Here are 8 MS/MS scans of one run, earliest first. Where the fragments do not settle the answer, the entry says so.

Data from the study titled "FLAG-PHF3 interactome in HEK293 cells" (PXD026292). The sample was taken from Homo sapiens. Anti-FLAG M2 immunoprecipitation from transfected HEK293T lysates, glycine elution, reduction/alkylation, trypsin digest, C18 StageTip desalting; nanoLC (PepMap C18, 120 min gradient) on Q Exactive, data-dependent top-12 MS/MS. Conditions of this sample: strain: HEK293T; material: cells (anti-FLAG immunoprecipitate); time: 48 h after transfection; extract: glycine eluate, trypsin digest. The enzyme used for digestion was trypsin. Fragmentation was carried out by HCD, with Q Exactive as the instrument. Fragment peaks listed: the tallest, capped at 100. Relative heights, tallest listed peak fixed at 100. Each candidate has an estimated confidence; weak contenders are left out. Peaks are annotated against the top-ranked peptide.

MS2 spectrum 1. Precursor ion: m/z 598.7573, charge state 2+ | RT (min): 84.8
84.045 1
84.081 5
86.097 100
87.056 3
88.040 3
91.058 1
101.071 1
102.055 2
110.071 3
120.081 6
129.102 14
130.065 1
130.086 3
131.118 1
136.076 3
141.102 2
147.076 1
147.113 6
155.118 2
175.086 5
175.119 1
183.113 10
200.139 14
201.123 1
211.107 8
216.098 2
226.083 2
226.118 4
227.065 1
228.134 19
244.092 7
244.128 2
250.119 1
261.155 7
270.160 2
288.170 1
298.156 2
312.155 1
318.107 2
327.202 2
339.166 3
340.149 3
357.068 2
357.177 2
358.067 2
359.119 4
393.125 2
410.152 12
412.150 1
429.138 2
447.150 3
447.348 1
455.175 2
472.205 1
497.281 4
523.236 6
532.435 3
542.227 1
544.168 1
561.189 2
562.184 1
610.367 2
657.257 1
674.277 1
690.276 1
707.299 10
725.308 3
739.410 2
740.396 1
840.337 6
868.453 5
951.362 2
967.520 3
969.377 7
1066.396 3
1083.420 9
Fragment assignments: y1 +K at 147.113, y2 +N at 261.155, y3 +C[+45.9877] at 410.152, y4 +L at 523.236, y5 +W[+15.9949] at 725.308, y6 +D at 840.337, y7 +E at 969.377, y8 +N at 1083.420, b2 +IN at 228.134, b3 +E at 357.177, b4 +D at 472.205, b5 +W[+15.9949] at 674.277, y1-H2O at 129.102, y1-NH3 at 130.086, y2-NH3 at 244.128, y3-NH3 at 393.125, y7-H2O at 951.362, y8-NH3 at 1066.396, b2-NH3 at 211.107, b3-H2O at 339.166, b3-NH3 at 340.149, b4-NH3 at 455.175, b5-NH3 at 657.257, a2 at 200.139, int(NE-CO) at 216.098, int(NE-H2O) at 226.083, int(NE) at 244.092, int(DW[+15.9949]) at 318.107, int(NED) at 359.119, int(EDW[+15.9949]-H2O) at 429.138, int(EDW[+15.9949]) at 447.150, int(NEDW[+15.9949]) at 561.189, E-H2O immonium at 84.045, K-NH3 immonium at 84.081, L/I immonium at 86.097, N immonium at 87.056, D immonium at 88.040, E immonium at 102.055
Candidate sequences:
1. INEDW[+15.9949]LC[+45.9877]NK (prob. 90%)
Chemical formula: C50H77N13O17S2
Error: -0.1 ppm
Protein: RNA-binding protein 10 (RBM10, P98175)
Residues: 213-221
Precursor neutral mass: 1195.500 Da

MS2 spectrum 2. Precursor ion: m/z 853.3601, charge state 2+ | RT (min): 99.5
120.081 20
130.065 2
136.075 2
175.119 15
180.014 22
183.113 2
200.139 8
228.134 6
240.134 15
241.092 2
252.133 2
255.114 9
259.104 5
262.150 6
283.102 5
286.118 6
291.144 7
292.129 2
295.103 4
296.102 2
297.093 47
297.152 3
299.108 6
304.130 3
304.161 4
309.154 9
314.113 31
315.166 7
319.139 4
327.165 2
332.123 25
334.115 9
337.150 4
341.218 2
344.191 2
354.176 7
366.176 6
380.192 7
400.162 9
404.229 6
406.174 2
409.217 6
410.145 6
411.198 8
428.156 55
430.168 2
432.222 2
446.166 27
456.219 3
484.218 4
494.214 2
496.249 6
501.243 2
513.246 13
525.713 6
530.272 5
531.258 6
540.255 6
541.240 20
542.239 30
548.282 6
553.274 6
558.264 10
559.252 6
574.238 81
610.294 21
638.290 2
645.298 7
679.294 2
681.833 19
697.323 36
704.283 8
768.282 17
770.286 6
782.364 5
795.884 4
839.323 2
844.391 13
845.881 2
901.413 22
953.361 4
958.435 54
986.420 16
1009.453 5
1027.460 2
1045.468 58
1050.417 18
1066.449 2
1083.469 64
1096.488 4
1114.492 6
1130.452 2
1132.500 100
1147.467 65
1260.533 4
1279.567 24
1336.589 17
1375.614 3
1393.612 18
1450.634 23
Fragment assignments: y1 +R at 175.119, y2 +E at 304.161, y6 at 768.282, y7 +A at 839.323, y8 +N at 953.361, y9 +P at 1050.417, y9 2+ at 525.713, y10 +P at 1147.467, y10 2+ at 574.238, b2 +EW[+15.9949] at 332.123, b3 +N at 446.166, b4 +L at 559.252, y6-CH4SO at 704.283, y9-CH4SO at 986.420, y10-CH4SO at 1083.469, y10-NH3 at 1130.452, y10-CH4SO 2+ at 542.239, y12-NH3 2+ at 679.294, b2-H2O at 314.113, b3-H2O at 428.156, b4-H2O at 541.240, b5-H2O at 638.290, a2 at 304.130, a4 at 531.258, int(APA) at 240.134, int(PPN) at 309.154, int(NAPA) at 354.176, int(PPNA) at 380.192, int(PPNAPA) at 548.282
Candidate sequences:
1. EW[+15.9949]NLPPNAPAC[+45.9877]M[+15.9949]ER (prob. 70%)
Precursor neutral mass: 1704.706 Da

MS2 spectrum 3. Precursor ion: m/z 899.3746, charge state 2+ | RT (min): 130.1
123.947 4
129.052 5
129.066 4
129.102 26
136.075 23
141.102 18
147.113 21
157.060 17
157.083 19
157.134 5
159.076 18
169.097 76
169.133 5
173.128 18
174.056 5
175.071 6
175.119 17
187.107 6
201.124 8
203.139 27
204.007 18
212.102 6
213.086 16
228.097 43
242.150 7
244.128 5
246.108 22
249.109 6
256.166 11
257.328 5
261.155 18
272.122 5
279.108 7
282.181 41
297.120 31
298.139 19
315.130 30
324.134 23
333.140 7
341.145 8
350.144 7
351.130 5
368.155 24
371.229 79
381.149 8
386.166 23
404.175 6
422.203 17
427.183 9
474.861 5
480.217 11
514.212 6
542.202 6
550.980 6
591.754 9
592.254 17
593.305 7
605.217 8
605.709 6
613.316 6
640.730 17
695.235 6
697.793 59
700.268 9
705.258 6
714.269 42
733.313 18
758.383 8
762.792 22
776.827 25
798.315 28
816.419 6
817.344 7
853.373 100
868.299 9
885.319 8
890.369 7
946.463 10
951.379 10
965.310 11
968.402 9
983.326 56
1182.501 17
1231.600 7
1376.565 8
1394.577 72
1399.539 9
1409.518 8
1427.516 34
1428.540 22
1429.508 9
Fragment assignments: y2 +LA at 203.139, y4 +PA at 371.229, y11 at 1182.501, y13 +PD at 1394.577, b2 +SS at 175.071, b3 +A at 246.108, b4 +S at 333.140, b5 +A at 404.175, b9 at 868.299, b10 +D at 983.326, b14 at 1427.516, y3-H2O at 256.166, y13-H2O at 1376.565, b2-H2O at 157.060, b3-H2O at 228.097, b4-H2O at 315.130, b5-H2O at 386.166, b10-H2O at 965.310, b14-H2O at 1409.518, a14 at 1399.539, parent-H2O 2+ at 890.369, int(PAL) at 282.181, int(PEA) at 298.139
Candidate sequences:
1. SSASAPDVDDPEAFPALA plus a calcium ion in place of two protons (+37.947 Da), site not determined (prob. 90%)
Protein: SERPINE1 mRNA-binding protein 1 (SERBP1, Q8NC51)
Residues: 391-408
Precursor neutral mass: 1796.735 Da

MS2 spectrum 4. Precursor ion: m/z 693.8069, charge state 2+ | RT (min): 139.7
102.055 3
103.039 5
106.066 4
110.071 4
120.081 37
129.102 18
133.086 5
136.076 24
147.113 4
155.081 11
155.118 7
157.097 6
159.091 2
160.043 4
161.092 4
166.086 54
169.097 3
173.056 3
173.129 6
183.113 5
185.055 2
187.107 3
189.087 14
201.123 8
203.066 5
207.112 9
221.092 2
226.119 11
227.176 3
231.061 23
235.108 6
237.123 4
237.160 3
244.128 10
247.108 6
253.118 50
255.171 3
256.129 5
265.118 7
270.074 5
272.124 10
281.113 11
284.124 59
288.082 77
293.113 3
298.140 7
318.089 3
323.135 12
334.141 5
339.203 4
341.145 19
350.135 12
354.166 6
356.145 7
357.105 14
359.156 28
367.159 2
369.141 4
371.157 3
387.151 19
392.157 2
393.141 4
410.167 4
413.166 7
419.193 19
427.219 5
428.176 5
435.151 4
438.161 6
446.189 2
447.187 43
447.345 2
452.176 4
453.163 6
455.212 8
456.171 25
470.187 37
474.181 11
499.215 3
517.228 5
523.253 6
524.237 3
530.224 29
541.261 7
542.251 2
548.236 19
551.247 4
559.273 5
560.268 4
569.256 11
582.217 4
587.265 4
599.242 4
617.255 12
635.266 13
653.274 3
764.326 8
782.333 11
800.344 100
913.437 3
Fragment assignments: y1 +F at 166.086, y2 +S at 253.118, y3 +T at 354.166, y4 +Y at 517.228, y7 +PGE at 800.344, y8 +I at 913.437, b2 +DD at 231.061, b3 +G at 288.082, b4 +V at 387.151, b5 +S at 474.181, b6 +I at 587.265, y2-H2O at 235.108, y4-H2O at 499.215, y7-H2O at 782.333, b3-H2O at 270.074, b4-H2O at 369.141, b5-H2O at 456.171, b6-H2O at 569.256, a2 at 203.066, a4 at 359.156, a5 at 446.189, a6 at 559.273, int(GV-CO) at 129.102, int(PG) at 155.081, int(GV) at 157.097, int(TS-CO) at 161.092, int(VS-H2O) at 169.097, int(DG) at 173.056, int(SI-CO) at 173.129, int(SI-H2O) at 183.113, int(VS) at 187.107, int(TS) at 189.087, int(SI) at 201.123, int(GVS-H2O) at 226.119, int(YT-CO) at 237.123, int(GVS) at 244.128, int(YT-H2O) at 247.108, int(YT) at 265.118, int(DGV) at 272.124, int(PGE) at 284.124, int(EY) at 293.113, int(GEY) at 350.135, int(PGEY) at 447.187, int(PGEYT) at 548.236, int(PGEYTS) at 635.266, E immonium at 102.055, F immonium at 120.081, Y immonium at 136.076
Candidate sequences:
1. DDGVSIPGEYTSF (prob. 99%)
Chemical formula: C61H87N13O24
Error: +0.4 ppm
Protein: Protein arginine N-methyltransferase 5 (PRMT5, O14744)
Residues: 459-471
Precursor neutral mass: 1385.599 Da

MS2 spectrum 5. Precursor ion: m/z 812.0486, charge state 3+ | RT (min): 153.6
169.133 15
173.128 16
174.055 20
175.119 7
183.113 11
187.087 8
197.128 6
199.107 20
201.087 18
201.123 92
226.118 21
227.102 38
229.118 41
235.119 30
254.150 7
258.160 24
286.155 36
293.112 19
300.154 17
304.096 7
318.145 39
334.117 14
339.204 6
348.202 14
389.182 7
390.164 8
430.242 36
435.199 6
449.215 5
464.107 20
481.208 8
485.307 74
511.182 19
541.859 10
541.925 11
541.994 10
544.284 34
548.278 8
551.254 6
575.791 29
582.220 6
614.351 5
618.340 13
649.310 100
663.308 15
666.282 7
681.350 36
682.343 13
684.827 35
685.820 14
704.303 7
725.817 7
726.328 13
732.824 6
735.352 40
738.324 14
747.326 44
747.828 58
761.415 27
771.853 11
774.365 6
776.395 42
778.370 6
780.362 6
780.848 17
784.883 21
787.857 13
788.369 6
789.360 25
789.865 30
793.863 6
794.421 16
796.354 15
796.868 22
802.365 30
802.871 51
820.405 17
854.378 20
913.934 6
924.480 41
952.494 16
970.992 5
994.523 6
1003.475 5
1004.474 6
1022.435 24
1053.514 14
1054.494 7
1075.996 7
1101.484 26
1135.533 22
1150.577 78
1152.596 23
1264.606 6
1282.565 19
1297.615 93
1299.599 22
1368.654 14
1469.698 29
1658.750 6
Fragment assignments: y4 at 485.307, y5 +E at 614.351, y6 +F at 761.415, y7 +Y at 924.480, y8 +E at 1053.514, y9 +P at 1150.577, y9 2+ at 575.791, y10 +M[+15.9949] at 1297.615, y10 2+ at 649.310, b2 +DI at 229.118, b3 +A at 300.154, b6 +EPH at 663.308, b7 +I at 776.395, b9 +PC[+45.9877] at 1022.435, b10 +L at 1135.533, b11 +M[+15.9949] at 1282.565, a2 at 201.123, int(PQI) at 339.204, int(PHI) at 348.202, int(PEY) at 390.164, int(AEPH) at 435.199
Candidate sequences:
1. DIAEPHIPC[+45.9877]LM[+15.9949]PEYFEPQIK selected as M+2 (prob. 99%)
Chemical formula: C110H166N24O32S3
Protein: Small ribosomal subunit protein mS39 (PTCD3, Q96EY7)
Residues: 131-150
Precursor neutral mass: 2433.124 Da (M+2 peak)

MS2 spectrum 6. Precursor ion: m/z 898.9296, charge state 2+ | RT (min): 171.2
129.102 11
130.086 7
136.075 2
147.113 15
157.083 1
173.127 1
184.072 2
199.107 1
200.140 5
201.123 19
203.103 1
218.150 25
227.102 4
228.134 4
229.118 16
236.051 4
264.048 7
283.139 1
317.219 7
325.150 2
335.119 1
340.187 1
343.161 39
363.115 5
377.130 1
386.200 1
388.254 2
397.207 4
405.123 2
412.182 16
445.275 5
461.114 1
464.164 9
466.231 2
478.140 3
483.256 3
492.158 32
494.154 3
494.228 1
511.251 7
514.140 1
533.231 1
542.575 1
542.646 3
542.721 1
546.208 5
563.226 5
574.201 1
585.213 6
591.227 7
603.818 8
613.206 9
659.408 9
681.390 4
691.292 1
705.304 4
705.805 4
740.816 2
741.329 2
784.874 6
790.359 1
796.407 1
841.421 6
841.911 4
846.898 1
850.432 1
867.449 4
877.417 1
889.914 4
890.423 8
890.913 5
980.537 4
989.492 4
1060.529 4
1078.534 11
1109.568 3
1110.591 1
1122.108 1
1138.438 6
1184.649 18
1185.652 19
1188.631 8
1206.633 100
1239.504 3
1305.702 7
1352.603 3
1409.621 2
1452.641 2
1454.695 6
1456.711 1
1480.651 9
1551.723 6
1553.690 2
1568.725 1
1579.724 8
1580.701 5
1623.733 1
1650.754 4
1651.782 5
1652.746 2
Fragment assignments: y1 +K at 147.113, y2 +A at 218.150, y3 +V at 317.219, y4 +A at 388.254, y5 +G at 445.275, y7 +TL at 659.408, y8 +D[+21.9819] at 796.407, y9 +A at 867.449, y10 +I at 980.537, y11 +E at 1109.568, y12 +P at 1206.633, y12 2+ at 603.818, y13 +V at 1305.702, y14 +C[+45.9877] at 1454.695, y15 +N at 1568.725, y15 2+ at 784.874, y16 2+ +L at 841.421, b2 +DL at 229.118, b3 +N at 343.161, b4 +C[+45.9877] at 492.158, b5 +V at 591.227, b10 at 1138.438, b11 +T at 1239.504, b12 +L at 1352.603, b13 +G at 1409.621, b14 +A at 1480.651, b15 +V at 1579.724, b16 +A at 1650.754, y1-H2O at 129.102, y1-NH3 at 130.086, y2-H2O at 200.140, y9-NH3 at 850.432, y12-H2O at 1188.631, y15-NH3 at 1551.723, b3-H2O at 325.150, b5-NH3 at 574.201, a2 at 201.123, a4 at 464.164, a14 at 1452.641, parent-H2O 2+ at 889.914, parent-NH3 2+ at 890.423, int(PE-CO) at 199.107, int(PE) at 227.102, int(LN) at 228.134, int(NC[+45.9877]-CO) at 236.051, int(NC[+45.9877]) at 264.048, int(PEI) at 340.187, int(NC[+45.9877]V) at 363.115, int(LNC[+45.9877]) at 377.130
Candidate sequences:
1. DLNC[+45.9877]VPEIADTLGAVAK, carrying a sodium ion in place of a proton (+21.982 Da) at an undetermined site (prob. 90%)
Protein: Protein arginine N-methyltransferase 5 (PRMT5, O14744)
Residues: 19-35
Precursor neutral mass: 1795.845 Da

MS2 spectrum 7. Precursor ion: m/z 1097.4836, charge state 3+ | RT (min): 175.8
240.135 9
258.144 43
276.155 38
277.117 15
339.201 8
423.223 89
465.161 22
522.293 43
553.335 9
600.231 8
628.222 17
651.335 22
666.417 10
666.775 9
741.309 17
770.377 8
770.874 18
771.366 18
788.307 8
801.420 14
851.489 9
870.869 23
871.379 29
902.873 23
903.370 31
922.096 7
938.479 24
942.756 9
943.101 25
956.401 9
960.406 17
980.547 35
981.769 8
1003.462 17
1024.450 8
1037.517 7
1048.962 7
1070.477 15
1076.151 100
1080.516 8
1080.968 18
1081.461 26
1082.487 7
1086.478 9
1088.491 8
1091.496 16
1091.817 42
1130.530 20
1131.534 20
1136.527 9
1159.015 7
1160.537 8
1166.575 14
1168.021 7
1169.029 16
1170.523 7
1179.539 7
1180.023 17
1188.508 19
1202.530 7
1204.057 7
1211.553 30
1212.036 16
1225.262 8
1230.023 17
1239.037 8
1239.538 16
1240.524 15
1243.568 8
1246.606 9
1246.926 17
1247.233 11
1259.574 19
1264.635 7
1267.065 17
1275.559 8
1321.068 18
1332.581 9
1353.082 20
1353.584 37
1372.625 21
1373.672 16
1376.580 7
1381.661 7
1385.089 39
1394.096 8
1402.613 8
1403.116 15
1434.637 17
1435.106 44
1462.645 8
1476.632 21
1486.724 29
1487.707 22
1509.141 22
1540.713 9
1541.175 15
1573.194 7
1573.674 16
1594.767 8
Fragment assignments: y2 +EK at 276.155, y3 +F at 423.223, y4 +V at 522.293, y5 +E at 651.335, y9 at 1130.530, y10 +E at 1259.574, y12 +NL at 1486.724, y19 2+ at 1168.021, y20 2+ +S at 1211.553, y21 2+ +Q at 1275.559, b4 at 465.161, b5 +Y at 628.222, b6 +L at 741.309, b8 +QS at 956.401, y2-H2O at 258.144, y19-H2O 2+ at 1159.015, y20-CH4SO 2+ at 1179.539, y20-H2O 2+ at 1202.530, y21-CH4SO 2+ at 1243.568, y21-NH3 2+ at 1267.065, y24-NH3 2+ at 1462.645, b13-NH3 at 1487.707, a5 at 600.231, parent-CH4SO 3+ at 1076.151, parent-H2O 3+ at 1091.496, parent-NH3 3+ at 1091.817, int(PLQ) at 339.201, y9 M+1 at 1131.534
Candidate sequences:
1. GYEDYLQSPLQPLM[+15.9949]DNLESQTYEVFEK and a calcium ion in place of two protons (+37.947 Da), position not fixed by the fragments (prob. 40%)
Precursor neutral mass: 3289.429 Da

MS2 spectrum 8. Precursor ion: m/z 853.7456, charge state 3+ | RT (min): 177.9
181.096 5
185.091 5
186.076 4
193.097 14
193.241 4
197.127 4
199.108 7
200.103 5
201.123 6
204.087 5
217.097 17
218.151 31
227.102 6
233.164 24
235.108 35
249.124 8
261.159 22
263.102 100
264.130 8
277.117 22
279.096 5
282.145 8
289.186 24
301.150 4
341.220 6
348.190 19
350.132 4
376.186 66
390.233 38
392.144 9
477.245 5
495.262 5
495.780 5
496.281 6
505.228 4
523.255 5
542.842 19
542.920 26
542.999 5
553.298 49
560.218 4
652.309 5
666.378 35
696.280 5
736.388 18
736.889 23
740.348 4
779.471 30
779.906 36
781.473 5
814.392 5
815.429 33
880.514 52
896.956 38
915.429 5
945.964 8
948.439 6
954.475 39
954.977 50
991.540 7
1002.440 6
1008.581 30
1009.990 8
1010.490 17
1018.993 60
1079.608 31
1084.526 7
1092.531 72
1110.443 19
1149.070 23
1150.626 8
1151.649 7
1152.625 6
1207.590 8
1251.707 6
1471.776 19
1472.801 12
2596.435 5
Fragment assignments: no ion series assigned
Candidate sequences: unidentified
Precursor neutral mass: 2558.215 Da